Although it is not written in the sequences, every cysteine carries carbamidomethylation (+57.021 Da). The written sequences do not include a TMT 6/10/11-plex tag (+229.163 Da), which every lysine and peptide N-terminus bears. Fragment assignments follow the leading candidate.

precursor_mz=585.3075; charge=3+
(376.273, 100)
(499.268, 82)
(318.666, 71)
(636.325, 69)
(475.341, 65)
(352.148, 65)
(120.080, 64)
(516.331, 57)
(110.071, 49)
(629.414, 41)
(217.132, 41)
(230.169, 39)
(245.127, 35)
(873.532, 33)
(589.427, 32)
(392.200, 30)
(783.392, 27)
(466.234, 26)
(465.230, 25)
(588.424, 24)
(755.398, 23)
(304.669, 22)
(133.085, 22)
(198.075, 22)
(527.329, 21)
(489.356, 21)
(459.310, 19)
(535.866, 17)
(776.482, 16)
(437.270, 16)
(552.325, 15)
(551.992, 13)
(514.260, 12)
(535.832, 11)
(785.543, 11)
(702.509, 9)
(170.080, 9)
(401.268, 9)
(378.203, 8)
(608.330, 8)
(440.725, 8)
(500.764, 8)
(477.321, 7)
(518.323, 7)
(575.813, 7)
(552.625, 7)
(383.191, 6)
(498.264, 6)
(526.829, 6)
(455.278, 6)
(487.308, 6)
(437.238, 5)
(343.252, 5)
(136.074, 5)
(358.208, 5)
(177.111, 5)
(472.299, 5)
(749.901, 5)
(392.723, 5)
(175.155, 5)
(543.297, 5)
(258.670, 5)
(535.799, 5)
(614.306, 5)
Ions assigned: 376.273 is y1, 614.306 is y3, 499.268 is b3, 636.325 is b4, 318.666 is b4++, 783.392 is b5, 392.200 is b5++, 440.725 is b6++, 514.260 is b7++, 459.310 is y2-H3PO4, 516.331 is y3-H3PO4, 258.670 is y3-H3PO4++, 629.414 is y4-H3PO4, 776.482 is y5-H3PO4, 873.532 is y6-H3PO4, 437.270 is y6-H3PO4++, 383.191 is b5-H2O++, 608.330 is a4, 755.398 is a5, 217.132 is int. FP-CO, 245.127 is int. FP, 358.208 is int. PFL, 110.071 is imm. H, 120.080 is imm. F, 230.169 is cleaved tag
Peptide matches:
1. GPDHFPFLGT(ph)K (0.99)
Modifications: phosphorylation on T10 | Molecular formula: C74[13C]8H123N16[15N]2O22P | Mass error: +0.0 ppm | Bond coverage: 7 of 10 | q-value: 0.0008 | From protein: NADP-dependent glyceraldehyde-3-phosphate dehydrogenase (CA_C3657, Q97D25) | Taxon: Clostridium acetobutylicum | Neutral mass: 1752.901 Da

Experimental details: Origin (species): Clostridium acetobutylicum. The protease used was trypsin. Tandem mass spectra were obtained on Q Exactive by means of HCD fragmentation.